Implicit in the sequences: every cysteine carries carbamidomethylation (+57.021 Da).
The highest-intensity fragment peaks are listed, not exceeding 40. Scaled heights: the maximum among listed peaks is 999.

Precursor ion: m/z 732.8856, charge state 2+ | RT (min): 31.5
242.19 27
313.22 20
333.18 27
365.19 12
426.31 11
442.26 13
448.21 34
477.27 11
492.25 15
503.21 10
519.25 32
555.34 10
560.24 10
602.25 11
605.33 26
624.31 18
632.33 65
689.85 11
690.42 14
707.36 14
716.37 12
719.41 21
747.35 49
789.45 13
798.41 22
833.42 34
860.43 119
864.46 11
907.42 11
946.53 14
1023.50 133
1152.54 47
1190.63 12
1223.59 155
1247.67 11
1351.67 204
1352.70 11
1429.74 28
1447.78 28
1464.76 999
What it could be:
  LKAEYLDIADDAK (confidence 99%)
PTMs: none | Precursor mass error: +4.0 ppm | Share of listed intensity explained: 85% | Bond coverage: 11 of 12 | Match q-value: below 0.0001 | From protein: Hypothetical lipoprotein (Fjoh_3066, A5FFE1)
Peak annotations: b2 242.19, b3 313.22, y3 333.18, b4 442.26, y4 448.21, y5 519.25, b5 605.33, b11²⁺ 624.31, y6 632.33, y7 747.35, y8 860.43, b8 946.53, y9 1023.50, y10 1152.54, y11 1223.59, y12 1351.67, prec 1464.76

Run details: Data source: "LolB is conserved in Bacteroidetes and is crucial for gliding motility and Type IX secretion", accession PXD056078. Organism(s): Flavobacterium johnsoniae. Outer membrane fractions of Flavobacterium johnsoniae wild type and lolA1 or lolB1 deletion strains grown in rich CYE medium were compared by label-free proteomics. The aim was to see which outer membrane proteins and lipoproteins, especially gliding and Type IX secretion components, depend on LolA1 and LolB1. Digestion was done with trypsin. These spectra were measured on timsTOF Pro.